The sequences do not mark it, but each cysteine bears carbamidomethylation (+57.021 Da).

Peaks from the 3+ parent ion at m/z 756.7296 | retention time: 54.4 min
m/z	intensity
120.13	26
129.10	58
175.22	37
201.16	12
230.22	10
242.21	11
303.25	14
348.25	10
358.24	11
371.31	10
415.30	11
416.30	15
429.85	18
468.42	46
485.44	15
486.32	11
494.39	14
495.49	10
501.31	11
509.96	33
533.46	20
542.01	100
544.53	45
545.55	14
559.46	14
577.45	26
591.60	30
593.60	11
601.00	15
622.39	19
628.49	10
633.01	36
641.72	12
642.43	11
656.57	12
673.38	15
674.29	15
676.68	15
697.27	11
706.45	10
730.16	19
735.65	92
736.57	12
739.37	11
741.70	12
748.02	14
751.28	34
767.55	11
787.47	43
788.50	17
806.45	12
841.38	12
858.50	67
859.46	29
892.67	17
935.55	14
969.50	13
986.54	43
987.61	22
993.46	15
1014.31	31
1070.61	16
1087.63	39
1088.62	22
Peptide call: KLENHLAEM[Oxidation]VTQANEQLKR (0.95)
Elemental formula: C95H162N30O32S
Precursor error: -1.0 ppm
Share of listed intensity explained: 55%
Cleavages seen: 16 of 18
Order taken from the database: K1-L2, E15-Q16
Identified fragments: y1 (175.22), y2 (303.25), y3 (416.30), y5 (673.38), y6 (787.47), y7 (858.50), y7++ (429.85), y8 (986.54), y9 (1087.63), y13++ (767.55), y15++ (892.67), y17++ (1014.31), y17+++ (676.68), b2 (242.21), b3 (371.31), b5 (622.39), b7 (806.45), b8 (935.55), b8++ (468.42), b9++ (542.01), b10++ (591.60), b13++ (741.70), b11-H2O++ (633.01), y9++ or y4 (544.53), y18++ or y9-NH3 (1070.61), y7 M+1 (859.46), y8 M+1 (987.61), y9 M+1 (1088.62)

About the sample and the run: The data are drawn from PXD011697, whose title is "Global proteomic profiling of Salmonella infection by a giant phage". Recorded for this sample: organism: Salmonella enterica serovar Typhimurium; material: cells; medium: M9CA medium with glucose. Digestion of the proteins employed trypsin. MS used: Orbitrap Fusion Lumos. Fragment masses are of low resolution, good to about 0.5 m/z.